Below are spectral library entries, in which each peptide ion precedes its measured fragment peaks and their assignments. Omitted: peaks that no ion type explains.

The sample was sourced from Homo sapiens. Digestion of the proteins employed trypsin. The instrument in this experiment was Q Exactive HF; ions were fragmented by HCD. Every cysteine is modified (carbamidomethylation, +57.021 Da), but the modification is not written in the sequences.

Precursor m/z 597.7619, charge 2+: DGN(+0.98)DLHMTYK
- 129.102 100 <y1-H2O>
- 130.086 37 <y1-NH3>
- 136.076 47 <imm(Y)>
- 147.113 71 <y1>
- 173.056 22 <b2>
- 288.083 24 <b3>
- 310.174 24 <y2>
- 403.110 22 <b4>
- 411.222 30 <y3>
- 540.246 25 <y9²⁺>
- 542.266 27 <y4>
- 653.250 17 <b6>
- 679.324 40 <y5>
Confidence in the match: 0.99